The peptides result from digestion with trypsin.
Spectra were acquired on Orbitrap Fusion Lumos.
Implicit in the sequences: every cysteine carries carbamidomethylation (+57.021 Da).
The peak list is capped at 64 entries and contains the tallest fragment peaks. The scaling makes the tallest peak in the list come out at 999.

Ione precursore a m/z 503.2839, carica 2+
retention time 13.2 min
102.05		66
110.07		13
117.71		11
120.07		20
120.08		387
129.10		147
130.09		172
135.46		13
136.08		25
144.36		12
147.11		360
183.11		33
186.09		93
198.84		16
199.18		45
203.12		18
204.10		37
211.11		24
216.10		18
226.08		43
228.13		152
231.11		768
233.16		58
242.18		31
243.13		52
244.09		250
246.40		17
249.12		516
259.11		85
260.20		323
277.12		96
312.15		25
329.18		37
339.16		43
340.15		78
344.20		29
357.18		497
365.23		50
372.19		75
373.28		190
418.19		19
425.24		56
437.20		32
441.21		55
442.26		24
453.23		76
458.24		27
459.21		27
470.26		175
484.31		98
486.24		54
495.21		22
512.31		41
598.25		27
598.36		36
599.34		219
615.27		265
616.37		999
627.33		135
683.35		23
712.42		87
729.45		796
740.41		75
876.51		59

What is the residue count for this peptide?
Length: 8 residues.

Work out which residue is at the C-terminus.
The residue is lysine (K).

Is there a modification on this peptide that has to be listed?
Nope.

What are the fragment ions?
* 616.37 = y5
* 729.45 = y6
* 249.12 = a2
* 357.18 = int(LNE)
* 120.08 = imm(F)
* 147.11 = y1
* 260.20 = y2
* 615.27 = b5-H2O
* 244.09 = int(NE)
* 599.34 = y5-NH3
* 373.28 = y3
* 470.26 = int(LNEL)
* 130.09 = y1-NH3
* 228.13 = int(LN)
* 129.10 = y1-H2O
* 484.31 = y4-H2O
* 277.12 = b2
* 712.42 = y6-NH3
* 259.11 = b2-H2O
* 372.19 = b3-H2O
* 102.05 = a1
* 876.51 = y7
* 486.24 = b4-H2O
* 243.13 = int(EL)
* 365.23 = y6 2+
* 226.08 = int(NE-H2O)
* 339.16 = int(LNE-H2O)
* 598.36 = y5-H2O
* 242.18 = y2-H2O
* 216.10 = int(NE-CO)

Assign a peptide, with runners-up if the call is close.
EFLNELLK
Posterior probability: 99%

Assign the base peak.
m/z 616.37 is y5: the last 5 residues (NELLK), charge 1+.

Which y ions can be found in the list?
y1, y2, y3, y5, y6 and y7.

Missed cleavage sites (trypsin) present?
It has none.

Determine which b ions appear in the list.
b2.